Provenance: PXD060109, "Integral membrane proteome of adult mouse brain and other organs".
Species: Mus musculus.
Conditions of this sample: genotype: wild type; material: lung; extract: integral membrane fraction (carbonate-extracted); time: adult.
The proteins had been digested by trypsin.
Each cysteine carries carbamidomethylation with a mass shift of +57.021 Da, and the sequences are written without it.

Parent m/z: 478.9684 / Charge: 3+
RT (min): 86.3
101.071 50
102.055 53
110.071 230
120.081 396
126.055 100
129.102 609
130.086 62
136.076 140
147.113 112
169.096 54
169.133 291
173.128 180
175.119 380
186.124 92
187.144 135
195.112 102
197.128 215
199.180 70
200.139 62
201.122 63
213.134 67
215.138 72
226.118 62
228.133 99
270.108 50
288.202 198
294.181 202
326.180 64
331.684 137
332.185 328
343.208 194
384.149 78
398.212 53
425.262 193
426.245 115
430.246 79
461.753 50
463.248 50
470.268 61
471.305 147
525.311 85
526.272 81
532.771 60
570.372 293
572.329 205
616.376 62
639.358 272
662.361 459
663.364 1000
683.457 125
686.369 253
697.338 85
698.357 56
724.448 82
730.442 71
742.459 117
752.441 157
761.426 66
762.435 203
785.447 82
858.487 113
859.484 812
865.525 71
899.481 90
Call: (fo)-RLQVNILVKPAR 70%; or something unlisted 30%
Neutral mass: 1433.883 Da
Annotation: 175.12 [y1], 343.21 [y3], 471.31 [y4], 570.37 [y5], 683.46 [y6], 426.25 [b3], 525.31 [b4], 639.36 [b5], 752.44 [b6], 865.53 [b7], 326.18 [y3-NH3], 724.45 [a6], 101.07 [Imm-Q]